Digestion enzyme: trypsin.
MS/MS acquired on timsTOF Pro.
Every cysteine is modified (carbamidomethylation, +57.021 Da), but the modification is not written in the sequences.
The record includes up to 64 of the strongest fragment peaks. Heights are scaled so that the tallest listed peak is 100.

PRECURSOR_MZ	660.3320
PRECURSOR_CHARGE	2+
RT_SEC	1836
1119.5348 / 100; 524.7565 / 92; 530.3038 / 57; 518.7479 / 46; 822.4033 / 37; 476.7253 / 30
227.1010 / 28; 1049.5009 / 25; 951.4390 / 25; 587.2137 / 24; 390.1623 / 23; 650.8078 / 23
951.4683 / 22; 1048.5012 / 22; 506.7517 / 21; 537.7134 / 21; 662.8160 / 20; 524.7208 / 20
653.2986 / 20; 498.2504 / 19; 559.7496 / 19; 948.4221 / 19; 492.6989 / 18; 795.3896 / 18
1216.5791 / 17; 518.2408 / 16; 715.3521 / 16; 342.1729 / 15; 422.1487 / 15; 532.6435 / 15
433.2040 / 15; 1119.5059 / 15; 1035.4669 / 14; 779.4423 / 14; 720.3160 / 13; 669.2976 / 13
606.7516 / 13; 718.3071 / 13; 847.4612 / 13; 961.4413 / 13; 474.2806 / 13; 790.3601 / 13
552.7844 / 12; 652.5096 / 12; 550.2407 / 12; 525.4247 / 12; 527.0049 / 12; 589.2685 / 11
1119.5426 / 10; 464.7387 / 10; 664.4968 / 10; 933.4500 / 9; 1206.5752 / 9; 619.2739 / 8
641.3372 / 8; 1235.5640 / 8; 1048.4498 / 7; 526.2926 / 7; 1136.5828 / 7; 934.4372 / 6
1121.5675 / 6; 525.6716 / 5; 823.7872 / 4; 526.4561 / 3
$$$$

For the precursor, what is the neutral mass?
1318.649 Da, i.e. (m/z − 1.00728) × 2.

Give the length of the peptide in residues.
Its length is 11 residues.

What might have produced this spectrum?
* ISAPEYEQQVR: secure

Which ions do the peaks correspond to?
524.76 → y8^2+
530.30 → y4
822.40 → y6
1049.50 → y8 M+1
951.44 → y7
390.16 → internal PEY
1048.50 → y8
498.25 → b5
790.36 → b7
1119.54 → y9
933.45 → y7-H2O
1206.58 → y10
641.34 → y5-H2O
934.44 → y7-NH3

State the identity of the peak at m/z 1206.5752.
Assignment for m/z 1206.5752: y10, i.e. the last 10 residues (SAPEYEQQVR), charge 1+.